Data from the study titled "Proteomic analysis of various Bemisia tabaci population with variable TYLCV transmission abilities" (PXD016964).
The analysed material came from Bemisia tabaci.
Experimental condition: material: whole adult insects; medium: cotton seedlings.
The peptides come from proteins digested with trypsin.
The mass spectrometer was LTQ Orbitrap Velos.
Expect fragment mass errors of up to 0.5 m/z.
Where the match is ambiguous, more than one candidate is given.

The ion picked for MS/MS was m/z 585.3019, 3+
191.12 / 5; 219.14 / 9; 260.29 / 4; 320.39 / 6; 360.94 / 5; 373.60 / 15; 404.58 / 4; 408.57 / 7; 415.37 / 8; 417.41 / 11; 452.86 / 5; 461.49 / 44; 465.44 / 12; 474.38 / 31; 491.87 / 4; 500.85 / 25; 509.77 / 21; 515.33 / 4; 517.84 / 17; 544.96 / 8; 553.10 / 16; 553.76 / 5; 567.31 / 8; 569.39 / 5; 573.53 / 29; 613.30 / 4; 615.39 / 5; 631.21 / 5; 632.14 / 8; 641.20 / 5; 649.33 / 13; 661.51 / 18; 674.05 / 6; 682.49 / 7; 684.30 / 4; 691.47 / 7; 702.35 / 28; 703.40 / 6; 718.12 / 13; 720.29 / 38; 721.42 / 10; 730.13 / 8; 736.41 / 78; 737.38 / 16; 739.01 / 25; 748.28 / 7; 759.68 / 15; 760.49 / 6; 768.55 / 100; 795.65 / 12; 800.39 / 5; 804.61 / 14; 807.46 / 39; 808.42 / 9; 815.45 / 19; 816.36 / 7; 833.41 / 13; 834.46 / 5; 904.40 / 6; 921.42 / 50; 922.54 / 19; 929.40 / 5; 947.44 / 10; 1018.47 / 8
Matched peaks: y2+ at 260.29, y4+ at 474.38, y6+ at 736.41, y7+ at 807.46, y8+ at 921.42, y8++ at 461.49, y9++ at 517.84, y12++ at 661.51, y13++ at 718.12, y14++ at 768.55, b2+ at 219.14, b6+ at 649.33, b7+ at 720.29, b8+ at 833.41, b8++ at 417.41, b9+ at 947.44, b10+ at 1018.47, b10++ at 509.77, b13++ at 691.47, b15++ at 804.61, y5-H2O+ at 569.39, b6-H2O+ at 631.21, b7-H2O+ at 702.35, b8-H2O+ at 815.45, b9-H2O+ at 929.40, b9-H2O++ at 465.44, b10-H2O++ at 500.85, b13-H2O++ at 682.49, b14-H2O++ at 739.01, a2+ at 191.12, b7-H2O+ 13C at 703.40, b7+ 13C at 721.42, y6+ 13C at 737.38, y7+ 13C at 808.42, b8-H2O+ 13C at 816.36, b8+ 13C at 834.46, y8+ 13C at 922.54
Candidate peptides:
1. SMTLSEAINAC[+45.9877]LTILK - secure
Theoretical neutral mass: 1752.8824 Da
Error: +0.8 ppm
Source protein: Proteasome subunit alpha type (BEMITA_LOCUS10551, A0A9P0AHK7)
Position in protein: 188-203
Organism: Bemisia tabaci